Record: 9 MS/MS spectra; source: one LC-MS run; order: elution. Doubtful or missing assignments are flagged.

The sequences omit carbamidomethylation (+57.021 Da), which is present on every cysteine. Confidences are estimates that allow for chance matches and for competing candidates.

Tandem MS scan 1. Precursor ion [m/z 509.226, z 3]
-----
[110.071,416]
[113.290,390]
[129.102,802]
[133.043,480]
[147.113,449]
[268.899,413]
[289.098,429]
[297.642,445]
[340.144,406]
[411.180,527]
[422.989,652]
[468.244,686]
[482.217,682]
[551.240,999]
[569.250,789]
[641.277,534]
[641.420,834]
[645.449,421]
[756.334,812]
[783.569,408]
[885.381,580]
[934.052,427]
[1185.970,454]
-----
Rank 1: HMAAASAECQSYAK via the M+1 peak, 0.99
Molecular formula: C62H97N19O22S2
Calculated monoisotopic mass: 1523.6497 Da
Bond coverage: 8 of 13
Precursor neutral mass: 1524.656 Da (M+1 peak)
Interpreted peaks: b6-18 = 551.24; y6 = 756.33; y1-18 = 129.10; b6 = 569.25; y4 = 468.24; b5 = 482.22; y7 = 885.38; b4 = 411.18; Imm-C(cam) = 133.04; y1 = 147.11; internal CQ = 289.10; Imm-H = 110.07; b3 = 340.14

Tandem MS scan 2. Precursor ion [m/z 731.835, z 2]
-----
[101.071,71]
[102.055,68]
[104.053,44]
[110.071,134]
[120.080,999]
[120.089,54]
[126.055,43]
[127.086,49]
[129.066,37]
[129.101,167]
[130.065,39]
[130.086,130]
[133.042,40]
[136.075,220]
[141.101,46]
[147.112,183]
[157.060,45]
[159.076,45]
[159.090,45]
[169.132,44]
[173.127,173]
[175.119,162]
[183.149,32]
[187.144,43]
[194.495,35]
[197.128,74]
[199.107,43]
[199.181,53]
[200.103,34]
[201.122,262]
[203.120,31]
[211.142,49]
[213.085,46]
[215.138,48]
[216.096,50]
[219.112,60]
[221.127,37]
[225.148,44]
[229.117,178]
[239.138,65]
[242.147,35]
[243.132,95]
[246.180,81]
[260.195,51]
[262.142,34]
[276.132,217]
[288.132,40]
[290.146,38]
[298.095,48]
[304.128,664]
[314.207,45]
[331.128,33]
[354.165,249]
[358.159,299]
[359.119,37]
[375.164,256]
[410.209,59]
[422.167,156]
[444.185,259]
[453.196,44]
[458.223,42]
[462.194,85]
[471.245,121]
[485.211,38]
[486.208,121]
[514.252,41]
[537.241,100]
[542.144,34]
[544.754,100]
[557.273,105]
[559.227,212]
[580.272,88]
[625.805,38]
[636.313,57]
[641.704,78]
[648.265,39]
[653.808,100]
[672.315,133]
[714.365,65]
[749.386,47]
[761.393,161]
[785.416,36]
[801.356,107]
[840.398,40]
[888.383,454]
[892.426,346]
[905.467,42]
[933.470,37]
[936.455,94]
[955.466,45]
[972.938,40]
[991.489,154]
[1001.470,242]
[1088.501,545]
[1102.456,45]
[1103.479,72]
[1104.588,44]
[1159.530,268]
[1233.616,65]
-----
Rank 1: [Formyl]-GAFASLSELHCDK, 0.90
Molecular formula: C62H95N17O22S
Calculated monoisotopic mass: 1461.6558 Da
Bond coverage: 11 of 12
Precursor neutral mass: 1461.655 Da
Interpreted peaks: Imm-F = 120.08; b3 = 304.13; y9 = 1088.50; y7 = 888.38; y10 = 1159.53; internal SL = 201.12; b5-18 = 444.19; b4 = 375.16; y8 = 1001.47; a3 = 276.13; y4 = 559.23; y1 = 147.11; internal SL-28 = 173.13; y1-18 = 129.10; y3 = 422.17; Imm-H = 110.07; y5 = 672.32; y1-17 = 130.09; y6 = 801.36; b6-18 = 557.27; y11^2 = 653.81; y9^2 = 544.75; internal EL = 243.13; y10^2 = 580.27; b5 = 462.19; Imm-E = 102.06; internal AF = 219.11; internal HC = 298.10; internal EL-28 = 215.14; internal AS = 159.08; b2 = 157.06; Imm-C(cam) = 133.04; internal AFA = 290.15; a2 = 129.07; y2 = 262.14

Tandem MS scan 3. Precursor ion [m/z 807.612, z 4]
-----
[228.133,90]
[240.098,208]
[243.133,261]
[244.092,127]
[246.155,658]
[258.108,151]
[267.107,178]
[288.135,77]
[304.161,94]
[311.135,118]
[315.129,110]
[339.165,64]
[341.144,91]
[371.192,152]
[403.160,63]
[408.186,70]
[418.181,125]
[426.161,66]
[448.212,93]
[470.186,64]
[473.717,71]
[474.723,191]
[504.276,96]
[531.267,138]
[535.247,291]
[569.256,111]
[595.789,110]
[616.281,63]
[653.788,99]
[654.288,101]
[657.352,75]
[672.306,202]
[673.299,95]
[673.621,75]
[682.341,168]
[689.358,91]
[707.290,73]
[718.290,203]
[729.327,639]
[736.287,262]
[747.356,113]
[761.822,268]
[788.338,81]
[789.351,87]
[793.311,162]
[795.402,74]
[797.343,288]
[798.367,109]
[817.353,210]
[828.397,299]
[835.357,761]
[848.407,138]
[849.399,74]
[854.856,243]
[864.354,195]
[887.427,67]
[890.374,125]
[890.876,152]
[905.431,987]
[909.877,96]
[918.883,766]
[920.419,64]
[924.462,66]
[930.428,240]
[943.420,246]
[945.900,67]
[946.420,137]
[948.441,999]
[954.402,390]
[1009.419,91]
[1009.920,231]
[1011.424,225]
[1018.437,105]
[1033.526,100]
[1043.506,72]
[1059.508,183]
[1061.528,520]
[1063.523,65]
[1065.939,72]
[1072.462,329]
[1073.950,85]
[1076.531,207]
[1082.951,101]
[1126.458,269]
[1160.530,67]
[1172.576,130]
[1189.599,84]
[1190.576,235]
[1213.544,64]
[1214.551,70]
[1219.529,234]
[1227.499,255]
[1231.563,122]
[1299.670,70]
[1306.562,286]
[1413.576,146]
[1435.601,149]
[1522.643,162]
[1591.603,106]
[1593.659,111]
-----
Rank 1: EHPGGEEVLLEQAGADASESFEDVGHSSDAR via the M+2 peak, 0.99
Molecular formula: C133H201N39O55
Calculated monoisotopic mass: 3224.4130 Da
Bond coverage: 23 of 30
Precursor neutral mass: 3226.419 Da (M+2 peak)
Interpreted peaks: b9 = 948.44; y18^2 = 918.88; b8 = 835.36; y2 = 246.16; y7 = 729.33; b10 = 1061.53; y19^2 = 954.40; y10 = 1072.46; y8 = 828.40; y5 = 535.25; y15^2 = 797.34; y12 = 1306.56; y14^2 = 761.82; b7 = 736.29; internal LE = 243.13; y9 = 943.42; y16^2 = 854.86; b9-18 = 930.43; b11 = 1190.58; y11 = 1219.53; y20-17^2 = 1009.92; b8-18 = 817.35; internal EQ-18 = 240.10; y6 = 672.31; b9^2 = 474.72; b2 = 267.11; y14 = 1522.64; internal LEQ = 371.19; y17^2 M+1 = 890.88; internal EQ = 258.11; y13 = 1435.60; b10^2 = 531.27; internal GGE = 244.09; b8^2 = 418.18; y17^2 = 890.37; y15 = 1593.66; internal PGGEEV = 569.26; b11^2 = 595.79; internal AGAD = 315.13; y20^2 = 1018.44; y6-18 = 654.29; y21^2 = 1082.95; a10 = 1033.53; y12^2 = 653.79; y18-18^2 = 909.88; y4 = 448.21; y20-18^2 = 1009.42; internal PGGE = 341.14; y21-18^2 = 1073.95; y15-18^2 = 788.34; b10-18 = 1043.51; y19-17^2 = 945.90; internal PGGEE = 470.19

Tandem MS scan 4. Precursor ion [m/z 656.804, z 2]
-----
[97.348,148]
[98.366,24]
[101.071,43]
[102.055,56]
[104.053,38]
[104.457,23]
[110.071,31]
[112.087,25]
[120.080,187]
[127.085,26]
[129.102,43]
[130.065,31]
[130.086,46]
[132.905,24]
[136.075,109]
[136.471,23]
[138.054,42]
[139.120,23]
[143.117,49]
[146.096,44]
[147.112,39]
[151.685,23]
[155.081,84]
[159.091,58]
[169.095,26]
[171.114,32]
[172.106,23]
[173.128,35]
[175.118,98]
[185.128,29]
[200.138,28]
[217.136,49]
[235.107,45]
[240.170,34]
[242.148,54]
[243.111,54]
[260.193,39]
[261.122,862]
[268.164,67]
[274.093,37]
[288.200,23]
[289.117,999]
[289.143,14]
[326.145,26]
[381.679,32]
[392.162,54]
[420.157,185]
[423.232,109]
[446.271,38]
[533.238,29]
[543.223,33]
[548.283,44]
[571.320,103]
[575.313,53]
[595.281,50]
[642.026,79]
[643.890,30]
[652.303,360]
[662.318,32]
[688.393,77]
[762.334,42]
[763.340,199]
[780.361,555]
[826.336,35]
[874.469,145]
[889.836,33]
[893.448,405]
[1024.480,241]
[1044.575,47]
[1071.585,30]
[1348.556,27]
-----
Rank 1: [Delta:H(2)C(2)]-DFMIQGGDFTR, 0.85
Calculated monoisotopic mass: 1311.5918 Da
Bond coverage: 7 of 10
Precursor neutral mass: 1311.593 Da
Interpreted peaks: b2 = 289.12; a2 = 261.12; y7 = 780.36; y8 = 893.45; y6 = 652.30; y9 = 1024.48; y7-17 = 763.34; Imm-F = 120.08; b3 = 420.16; y3 = 423.23; y1 = 175.12; internal IQ = 242.15; a3 = 392.16; y5 = 595.28; Imm-Q = 101.07; Imm-M = 104.05; y7-18^2 = 381.68; b4 = 533.24; Imm-R-17 = 112.09; y5-18^2 = 289.14

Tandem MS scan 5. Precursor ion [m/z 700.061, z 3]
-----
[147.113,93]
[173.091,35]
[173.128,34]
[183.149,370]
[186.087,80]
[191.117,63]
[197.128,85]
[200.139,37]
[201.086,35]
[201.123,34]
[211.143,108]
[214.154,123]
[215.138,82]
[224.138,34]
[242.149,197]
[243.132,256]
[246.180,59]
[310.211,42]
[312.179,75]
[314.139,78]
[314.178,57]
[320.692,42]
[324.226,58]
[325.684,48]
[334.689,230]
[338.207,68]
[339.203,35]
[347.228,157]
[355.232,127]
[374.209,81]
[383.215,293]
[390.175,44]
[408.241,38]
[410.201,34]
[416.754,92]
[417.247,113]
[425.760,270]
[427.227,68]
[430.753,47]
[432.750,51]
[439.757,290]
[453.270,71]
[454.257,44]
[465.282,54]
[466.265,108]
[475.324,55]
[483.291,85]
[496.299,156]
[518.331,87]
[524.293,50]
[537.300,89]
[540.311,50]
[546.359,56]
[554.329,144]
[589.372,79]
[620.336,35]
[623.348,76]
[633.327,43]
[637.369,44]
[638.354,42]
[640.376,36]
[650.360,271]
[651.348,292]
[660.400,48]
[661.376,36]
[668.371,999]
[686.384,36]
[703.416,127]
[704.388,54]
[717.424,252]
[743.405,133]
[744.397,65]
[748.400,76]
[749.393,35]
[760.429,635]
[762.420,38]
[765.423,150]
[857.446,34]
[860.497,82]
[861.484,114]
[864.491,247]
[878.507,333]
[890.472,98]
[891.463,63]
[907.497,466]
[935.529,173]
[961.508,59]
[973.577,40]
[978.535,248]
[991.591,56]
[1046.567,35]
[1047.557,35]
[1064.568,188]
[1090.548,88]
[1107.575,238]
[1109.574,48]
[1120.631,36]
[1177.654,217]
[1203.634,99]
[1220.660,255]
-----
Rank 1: no peptide assigned
Precursor neutral mass: 2097.161 Da

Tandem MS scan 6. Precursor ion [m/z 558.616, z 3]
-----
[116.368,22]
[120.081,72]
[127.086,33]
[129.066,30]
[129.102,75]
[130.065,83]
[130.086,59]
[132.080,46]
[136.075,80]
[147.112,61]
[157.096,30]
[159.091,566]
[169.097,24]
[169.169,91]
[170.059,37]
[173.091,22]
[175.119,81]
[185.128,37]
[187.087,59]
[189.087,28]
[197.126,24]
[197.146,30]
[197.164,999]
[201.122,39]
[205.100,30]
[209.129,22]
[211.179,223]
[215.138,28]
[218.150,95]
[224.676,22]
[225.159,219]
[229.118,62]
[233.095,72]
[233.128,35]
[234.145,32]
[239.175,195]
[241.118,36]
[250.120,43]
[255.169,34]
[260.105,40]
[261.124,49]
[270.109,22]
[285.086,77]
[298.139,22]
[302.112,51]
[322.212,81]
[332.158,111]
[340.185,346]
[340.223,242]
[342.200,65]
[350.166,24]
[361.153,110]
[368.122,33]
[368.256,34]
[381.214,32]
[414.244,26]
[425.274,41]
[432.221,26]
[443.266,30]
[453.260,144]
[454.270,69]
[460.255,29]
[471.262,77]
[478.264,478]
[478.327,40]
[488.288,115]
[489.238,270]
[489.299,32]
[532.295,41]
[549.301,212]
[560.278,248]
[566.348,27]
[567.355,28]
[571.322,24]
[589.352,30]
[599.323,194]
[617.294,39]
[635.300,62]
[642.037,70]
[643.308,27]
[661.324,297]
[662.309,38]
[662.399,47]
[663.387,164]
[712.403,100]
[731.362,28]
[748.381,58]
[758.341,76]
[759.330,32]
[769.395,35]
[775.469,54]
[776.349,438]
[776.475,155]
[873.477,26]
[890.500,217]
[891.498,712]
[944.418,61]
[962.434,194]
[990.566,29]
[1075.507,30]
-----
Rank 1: [Delta:H(2)C(2)]-LVTMQIWDTAGQER, 0.90
Calculated monoisotopic mass: 1672.8243 Da
Bond coverage: 11 of 13
Precursor neutral mass: 1672.826 Da
Interpreted peaks: Imm-W = 159.09; y7 = 776.35; y6 = 661.32; y4 = 489.24; y5 = 560.28; b3 = 340.22; a2 = 211.18; b2 = 239.18; b5 = 599.32; y8 = 962.43; internal TMQ = 361.15; b6 = 712.40; y1 = 175.12; b3-18 = 322.21; b4 = 471.26; y7-18 = 758.34; y8-18 = 944.42; y7-17 = 759.33; a4 = 443.27; y9 = 1075.51; y6-18 = 643.31; y3 = 432.22; a5 = 571.32

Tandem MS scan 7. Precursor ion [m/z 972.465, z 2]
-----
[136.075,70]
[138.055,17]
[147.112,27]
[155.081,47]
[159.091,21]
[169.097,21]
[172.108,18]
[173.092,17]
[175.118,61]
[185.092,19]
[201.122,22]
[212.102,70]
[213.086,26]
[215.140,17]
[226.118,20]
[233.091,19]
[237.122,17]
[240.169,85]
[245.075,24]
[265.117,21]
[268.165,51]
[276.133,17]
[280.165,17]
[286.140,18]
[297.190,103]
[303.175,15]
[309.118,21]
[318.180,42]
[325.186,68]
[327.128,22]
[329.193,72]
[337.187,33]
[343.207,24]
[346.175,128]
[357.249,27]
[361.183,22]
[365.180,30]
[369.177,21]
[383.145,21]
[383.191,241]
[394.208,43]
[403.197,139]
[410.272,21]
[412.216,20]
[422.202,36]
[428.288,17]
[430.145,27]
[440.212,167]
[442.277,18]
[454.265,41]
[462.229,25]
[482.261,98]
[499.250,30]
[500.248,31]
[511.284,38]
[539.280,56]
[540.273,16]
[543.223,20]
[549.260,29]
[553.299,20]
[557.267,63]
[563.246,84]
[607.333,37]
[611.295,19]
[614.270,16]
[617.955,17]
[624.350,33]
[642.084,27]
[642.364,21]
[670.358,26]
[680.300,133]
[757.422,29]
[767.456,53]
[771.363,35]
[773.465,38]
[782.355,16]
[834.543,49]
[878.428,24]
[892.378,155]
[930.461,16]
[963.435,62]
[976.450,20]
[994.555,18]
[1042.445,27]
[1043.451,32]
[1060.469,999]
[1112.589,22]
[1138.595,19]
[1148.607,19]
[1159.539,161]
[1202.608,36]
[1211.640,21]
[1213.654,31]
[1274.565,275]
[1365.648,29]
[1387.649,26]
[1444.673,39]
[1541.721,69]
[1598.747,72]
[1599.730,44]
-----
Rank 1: [Formyl]-GFIGPGIDVPAPDMSTGER, 0.90
Molecular formula: C84H130N22O29S
Calculated monoisotopic mass: 1942.9095 Da
Bond coverage: 14 of 18
Precursor neutral mass: 1942.915 Da
Interpreted peaks: y10 = 1060.47; y12 = 1274.57; internal PGID = 383.19; y11 = 1159.54; y8 = 892.38; b4 = 403.20; y6 = 680.30; b3 = 346.18; internal PGIDV = 482.26; y16 = 1598.75; internal GPG = 212.10; y15 = 1541.72; internal IGPG = 325.19; b6 = 557.27; y1 = 175.12; internal IGP = 268.17; internal GP = 155.08; a3 = 318.18; y14 = 1444.67; y15^2 = 771.36; y10-17 = 1043.45; b5 = 500.25; y5 = 549.26; b7 = 670.36; y13 = 1387.65; internal PD = 213.09; y4 = 462.23; y3 = 361.18; internal PA = 169.10; b2 = 233.09; internal PD-28 = 185.09; internal GID = 286.14

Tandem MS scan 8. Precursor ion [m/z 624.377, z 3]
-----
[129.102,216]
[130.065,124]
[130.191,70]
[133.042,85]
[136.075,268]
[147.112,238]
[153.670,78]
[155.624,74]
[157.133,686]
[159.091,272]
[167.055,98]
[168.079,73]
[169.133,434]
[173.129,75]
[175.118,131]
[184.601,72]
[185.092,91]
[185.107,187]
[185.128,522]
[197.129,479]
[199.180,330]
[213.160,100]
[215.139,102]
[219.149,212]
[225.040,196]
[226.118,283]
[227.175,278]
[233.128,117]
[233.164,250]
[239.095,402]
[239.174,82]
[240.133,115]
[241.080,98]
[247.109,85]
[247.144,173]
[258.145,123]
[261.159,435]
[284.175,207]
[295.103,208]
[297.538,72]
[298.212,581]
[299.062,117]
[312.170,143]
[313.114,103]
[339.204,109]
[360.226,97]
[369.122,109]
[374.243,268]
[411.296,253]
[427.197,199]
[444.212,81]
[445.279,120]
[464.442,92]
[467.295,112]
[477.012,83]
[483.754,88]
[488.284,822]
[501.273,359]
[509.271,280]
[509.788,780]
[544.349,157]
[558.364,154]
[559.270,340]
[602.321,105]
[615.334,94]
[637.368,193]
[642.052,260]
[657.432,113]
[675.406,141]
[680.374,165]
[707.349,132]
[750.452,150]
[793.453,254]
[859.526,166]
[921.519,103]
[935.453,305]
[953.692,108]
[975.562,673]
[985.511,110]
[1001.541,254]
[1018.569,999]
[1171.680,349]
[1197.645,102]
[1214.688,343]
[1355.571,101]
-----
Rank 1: AIIIFVPVPQLK[Carbamyl]SFQK, 0.90
Molecular formula: C91H147N21O21
Calculated monoisotopic mass: 1870.1080 Da
Bond coverage: 11 of 15
Precursor neutral mass: 1870.109 Da
Interpreted peaks: y8 = 1018.57; y8^2 = 509.79; a2 = 157.13; b3 = 298.21; b2 = 185.13; y8-17^2 = 501.27; y10 = 1214.69; y4 = 509.27; internal IIF = 374.24; y6 = 793.45; y8-17 = 1001.54; b4 = 411.30; y1 = 147.11; y1-18 = 129.10; y5 = 680.37; b5 = 558.36; y2-17 = 258.15; b6 = 657.43; internal PQL = 339.20; y7 = 921.52; internal IFV = 360.23

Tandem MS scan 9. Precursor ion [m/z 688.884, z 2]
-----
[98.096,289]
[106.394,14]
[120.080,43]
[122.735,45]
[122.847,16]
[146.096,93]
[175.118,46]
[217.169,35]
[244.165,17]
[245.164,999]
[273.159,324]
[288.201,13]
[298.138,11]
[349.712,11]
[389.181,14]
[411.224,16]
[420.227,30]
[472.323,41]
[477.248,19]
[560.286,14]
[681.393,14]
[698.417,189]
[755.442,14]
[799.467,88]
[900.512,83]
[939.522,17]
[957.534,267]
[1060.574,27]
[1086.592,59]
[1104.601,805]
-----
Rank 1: [Delta:H(2)C(2)]-FVFGTTPEAILR, 0.75
Precursor neutral mass: 1375.753 Da
Interpreted peaks: a2 = 245.16; y10 = 1104.60; b2 = 273.16; y9 = 957.53; y6 = 698.42; a1 = 146.10; y7 = 799.47; y8 = 900.51; y10-18 = 1086.59; y1 = 175.12; Imm-F = 120.08; y4 = 472.32; b3 = 420.23; b4 = 477.25; y9-18 = 939.52; internal PEAI = 411.22; b5-18 = 560.29; y6-17 = 681.39; y2 = 288.20; internal PEA = 298.14; y6^2 = 349.71

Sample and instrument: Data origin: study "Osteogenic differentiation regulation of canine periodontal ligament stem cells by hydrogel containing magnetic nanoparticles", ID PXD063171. Taxonomy: Canis lupus lupus. Proteins extracted in urea/TEAB with protease inhibitor (EasyPep kit), reduced with TCEP, alkylated with iodoacetamide, digested 3 h, cleaned up, dried and resuspended in 0.1% formic acid; analysed on a Q Exactive. Experimental condition: material: periodontal ligament stem cells. Proteins were digested with trypsin. Acquisition instrument: Q Exactive.